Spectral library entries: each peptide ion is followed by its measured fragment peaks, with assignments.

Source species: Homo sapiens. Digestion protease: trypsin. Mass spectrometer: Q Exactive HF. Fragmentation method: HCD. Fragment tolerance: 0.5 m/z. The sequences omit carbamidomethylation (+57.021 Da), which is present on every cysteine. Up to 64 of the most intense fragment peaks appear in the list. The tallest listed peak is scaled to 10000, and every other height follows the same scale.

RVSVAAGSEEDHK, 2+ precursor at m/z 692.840
129.12 = 1392 a1 or y1-H2O
130.16 = 727
147.17 = 1076 y1
156.08 = 968
157.16 = 443
175.19 = 439
225.19 = 587
226.17 = 398
227.16 = 692
239.28 = 383 b2-NH3
253.18 = 603
255.24 = 455
257.25 = 442
266.26 = 2237 y2-H2O
284.19 = 3427 y2
342.16 = 756
372.24 = 616
386.30 = 406
399.13 = 453 y3
487.29 = 418
491.66 = 394
505.39 = 389
513.32 = 598 b5
519.98 = 438
547.43 = 460
556.48 = 668
561.34 = 839
584.36 = 771 b6
585.94 = 618
596.48 = 389
598.32 = 390
606.01 = 1188 y12-H2O 2+
610.63 = 549
611.42 = 555
614.32 = 516
615.31 = 1202
616.42 = 434
619.98 = 2266 b12 2+
620.99 = 455
628.74 = 3266
629.36 = 2950
641.40 = 803 b7
642.32 = 616
660.76 = 490
674.82 = 940
675.63 = 764
684.06 = 4637 prec-H2O 2+
728.46 = 825 b8
743.47 = 461
770.41 = 582
787.42 = 445
829.42 = 603
857.50 = 1279 b9
886.41 = 390
958.48 = 821 a10
986.53 = 1465 b10
987.52 = 500 b10 isotope
1029.55 = 1098
1083.57 = 688 b11-H2O
1084.58 = 1188 b11-NH3
1101.50 = 10000 b11
1102.50 = 3965 b11 isotope
1238.60 = 614 b12
1239.64 = 434 b12 isotope
Estimated confidence: high

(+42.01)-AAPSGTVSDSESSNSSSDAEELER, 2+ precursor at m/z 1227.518
157.15 = 1041 y1-H2O or a2
158.19 = 617
167.06 = 638 b2-H2O
175.14 = 4402 y1
185.15 = 1836 b2
224.07 = 2236
228.12 = 650
238.13 = 650
242.24 = 1533
256.09 = 592
259.17 = 615
282.10 = 944 b3
295.21 = 597
297.16 = 603
299.14 = 1233
304.16 = 2090 y2
315.23 = 820
325.15 = 10000
326.12 = 1223
327.14 = 948
343.14 = 3572
344.20 = 622
369.18 = 598 b4
396.18 = 2306
401.19 = 608
408.14 = 893 b5-H2O
414.26 = 1578
417.19 = 2847 y3
418.11 = 778 y3 isotope
424.26 = 2478
442.17 = 1560
467.05 = 1209
495.34 = 703
509.21 = 2161 b6-H2O
510.24 = 757
511.30 = 949
527.32 = 674 b6
528.32 = 607
529.24 = 1342 y4-NH3
546.24 = 4436 y4
547.32 = 964 y4 isotope
608.35 = 1700 b7-H2O
626.33 = 1065 b7
644.30 = 1334
675.40 = 1407 y5
679.41 = 671
709.44 = 1886
746.41 = 8647 y6
747.36 = 2859 y6 isotope
861.39 = 1704 y7
948.38 = 2084 y8
1035.48 = 2213 y9
1036.48 = 1155 y9 isotope
1122.50 = 3203 y10
1123.51 = 1520 y10 isotope
1219.51 = 803
1236.51 = 1931 y11
1237.60 = 687 y11 isotope
1323.48 = 2365 y12
1324.46 = 1366 y12 isotope
1392.78 = 658
1393.76 = 649
1410.62 = 3862 y13
1411.56 = 2030 y13 isotope
Estimated confidence: high

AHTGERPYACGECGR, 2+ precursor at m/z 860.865
129.18 = 1183
136.15 = 852 Imm-Y
166.11 = 2343
175.21 = 3599 y1
181.15 = 2686 a2
192.18 = 2393 b2-NH3
209.14 = 10000 b2
210.22 = 870
218.14 = 826
226.13 = 889
232.17 = 1014 y2
237.21 = 824
239.14 = 1424
248.22 = 830
258.19 = 763
310.24 = 2079 b3
332.25 = 808
372.34 = 2545
375.20 = 1139 y3-NH3 or b7 2+
392.23 = 2591 y3
513.35 = 769
564.20 = 763
578.34 = 1242 y5
591.11 = 826
592.49 = 917
613.42 = 1970 y10 2+
614.21 = 806
624.56 = 885
634.95 = 813
635.59 = 756
652.31 = 860 b6
678.36 = 814
797.44 = 2179
803.85 = 1094
807.88 = 1532
809.21 = 988
812.14 = 897
815.48 = 2058
817.29 = 1123
821.62 = 1112
839.42 = 1195
843.28 = 894
844.16 = 1214
852.03 = 2912 prec-H2O 2+
852.86 = 3332
862.94 = 1006
955.56 = 731 a9
992.47 = 1245
1052.46 = 1143 y9-NH3
1053.42 = 974 y9-NH3 isotope
1069.43 = 5405 y9
1070.39 = 3181 y9 isotope
1071.52 = 1210
1085.54 = 798
1208.61 = 812
1301.62 = 1209 a12
1302.61 = 762
1329.64 = 863 b12
1330.61 = 836 b12 isotope
1394.75 = 1963
1395.69 = 1058
1452.59 = 1237
1495.77 = 992
1496.71 = 797
Estimated confidence: high